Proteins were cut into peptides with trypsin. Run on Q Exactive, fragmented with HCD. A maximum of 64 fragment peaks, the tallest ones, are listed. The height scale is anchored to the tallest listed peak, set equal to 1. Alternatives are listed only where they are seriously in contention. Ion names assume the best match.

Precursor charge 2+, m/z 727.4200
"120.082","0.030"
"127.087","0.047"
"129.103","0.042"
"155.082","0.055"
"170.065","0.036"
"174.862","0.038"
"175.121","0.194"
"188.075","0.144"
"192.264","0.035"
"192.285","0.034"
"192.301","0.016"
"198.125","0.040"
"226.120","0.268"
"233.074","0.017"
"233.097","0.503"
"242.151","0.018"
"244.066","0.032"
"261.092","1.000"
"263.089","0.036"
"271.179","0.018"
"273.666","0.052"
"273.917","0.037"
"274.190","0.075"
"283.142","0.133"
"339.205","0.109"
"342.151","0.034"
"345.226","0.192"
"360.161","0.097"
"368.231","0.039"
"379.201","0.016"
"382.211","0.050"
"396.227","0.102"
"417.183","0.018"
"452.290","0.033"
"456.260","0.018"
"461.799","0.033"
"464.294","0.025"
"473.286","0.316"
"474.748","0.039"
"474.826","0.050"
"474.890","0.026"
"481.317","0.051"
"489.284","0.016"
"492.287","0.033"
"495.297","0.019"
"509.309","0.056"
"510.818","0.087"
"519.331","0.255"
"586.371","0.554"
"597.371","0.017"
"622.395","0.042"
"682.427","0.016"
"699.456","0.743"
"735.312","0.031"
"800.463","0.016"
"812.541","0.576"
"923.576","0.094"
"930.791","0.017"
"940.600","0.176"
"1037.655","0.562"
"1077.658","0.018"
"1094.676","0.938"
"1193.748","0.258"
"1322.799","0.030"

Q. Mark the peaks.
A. 175.121 = y(1) +R | 274.190 = y(2) +V | 345.226 = y(3) +A | 473.286 = y(4) +Q | 586.371 = y(5) +L | 699.456 = y(6) +L | 812.541 = y(7) +L | 940.600 = y(8) +Q | 1037.655 = y(9) +P | 519.331 = y(9)++ | 1094.676 = y(10) +G | 1193.748 = y(11) +V | 597.371 = y(11)++ | 1322.799 = y(12) +E | 261.092 = b(2) +ME | 360.161 = b(3) +V | 417.183 = b(4) +G | 456.260 = y(4)-NH3 | 682.427 = y(6)-NH3 | 923.576 = y(8)-NH3 | 510.818 = y(9)-NH3++ | 1077.658 = y(10)-NH3 | 342.151 = b(3)-H2O | 233.097 = a(2) | 127.087 = GP-CO internal | 155.082 = GP internal | 198.125 = PQ-CO internal | 226.120 = PQ internal | 242.151 = QL internal | 283.142 = GPQ internal | 339.205 = PQL internal | 382.211 = VGPQ internal | 396.227 = GPQL internal | 452.290 = PQLL internal

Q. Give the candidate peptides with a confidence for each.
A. MEVGPQLLLQAVR, 0.99

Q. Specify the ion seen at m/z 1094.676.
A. m/z 1094.676 represents y(10), namely the last 10 residues (GPQLLLQAVR), charge 1+.